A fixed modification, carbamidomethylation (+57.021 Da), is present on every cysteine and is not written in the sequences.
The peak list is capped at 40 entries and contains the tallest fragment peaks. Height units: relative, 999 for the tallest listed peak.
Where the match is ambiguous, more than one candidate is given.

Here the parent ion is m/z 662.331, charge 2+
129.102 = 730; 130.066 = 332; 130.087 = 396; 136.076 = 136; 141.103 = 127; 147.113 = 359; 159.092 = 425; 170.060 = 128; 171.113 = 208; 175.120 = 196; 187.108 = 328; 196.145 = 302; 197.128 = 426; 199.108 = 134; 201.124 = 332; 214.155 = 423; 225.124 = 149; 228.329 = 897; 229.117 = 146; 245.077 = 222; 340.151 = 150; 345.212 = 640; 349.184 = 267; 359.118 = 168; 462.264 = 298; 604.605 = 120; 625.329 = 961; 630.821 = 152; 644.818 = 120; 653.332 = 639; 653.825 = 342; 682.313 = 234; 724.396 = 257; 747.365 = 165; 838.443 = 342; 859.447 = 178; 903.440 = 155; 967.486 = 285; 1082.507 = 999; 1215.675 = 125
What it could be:
1. QLDENVYLSSR (confidence 99%)
PTMs: none
Share of listed intensity explained: 50%
Source protein: Large ribosomal subunit protein uL4 (rplD, A0AAX2J213)
Location: 157-167
Protein's organism: Kingella kingae
Order not shown by the fragments: Q1-L2
Fragment annotation: 136.076 -> imm. Y; 175.120 -> y_1; 201.124 -> int LS; 214.155 -> a_2; 225.124 -> b_2-NH3; 229.117 -> int LD; 245.077 -> int DE; 340.151 -> b_3-NH3; 349.184 -> y_3; 359.118 -> int DEN; 462.264 -> y_4; 625.329 -> y_5; 653.332 -> precursor-H2O^2; 653.825 -> precursor-NH3^2; 682.313 -> b_6-NH3; 724.396 -> y_6; 838.443 -> y_7; 967.486 -> y_8; 1082.507 -> y_9

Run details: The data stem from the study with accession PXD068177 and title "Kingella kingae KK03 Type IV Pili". The sample was prepared from Kingella kingae PYKK081. Conditions of this sample: strain: KK03; genotype: wild type; material: purified type IV pili; medium: chocolate agar. The proteins underwent trypsin digestion. Run on Orbitrap Exploris 480.